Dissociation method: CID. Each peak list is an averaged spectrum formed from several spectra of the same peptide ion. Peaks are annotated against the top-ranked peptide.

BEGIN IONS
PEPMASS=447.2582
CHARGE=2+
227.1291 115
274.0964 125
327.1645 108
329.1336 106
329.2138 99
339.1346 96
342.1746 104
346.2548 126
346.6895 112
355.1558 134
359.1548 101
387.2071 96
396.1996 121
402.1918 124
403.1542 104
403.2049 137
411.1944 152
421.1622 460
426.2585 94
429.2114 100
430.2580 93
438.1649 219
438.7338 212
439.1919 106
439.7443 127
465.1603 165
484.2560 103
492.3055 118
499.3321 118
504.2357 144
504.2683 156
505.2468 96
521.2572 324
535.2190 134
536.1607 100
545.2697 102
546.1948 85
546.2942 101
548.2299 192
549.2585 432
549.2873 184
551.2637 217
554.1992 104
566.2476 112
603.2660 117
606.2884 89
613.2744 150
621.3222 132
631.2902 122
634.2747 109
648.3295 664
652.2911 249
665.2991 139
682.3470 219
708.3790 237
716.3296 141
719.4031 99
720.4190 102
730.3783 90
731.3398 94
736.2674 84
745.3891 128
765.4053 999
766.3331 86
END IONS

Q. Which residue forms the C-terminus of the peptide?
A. K (lysine).

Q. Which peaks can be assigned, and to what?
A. 274.0964: int GSE | 402.1918: b4 | 421.1622: int GSEF | 438.7338: p-NH3++ | 492.3055: y4 | 521.2572: a5 | 549.2585: b5 | 631.2902: b6-NH3 | 648.3295: b6 | 708.3790: y6 | 730.3783: b7-NH3 | 765.4053: y7

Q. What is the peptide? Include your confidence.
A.
1) KGSEFVVK - confident, 99%

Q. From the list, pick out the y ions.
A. y4, y6 and y7.

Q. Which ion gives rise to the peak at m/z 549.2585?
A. m/z 549.2585 is b5: the first 5 residues (KGSEF), charge 1+.

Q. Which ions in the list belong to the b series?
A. b4, b5 and b6.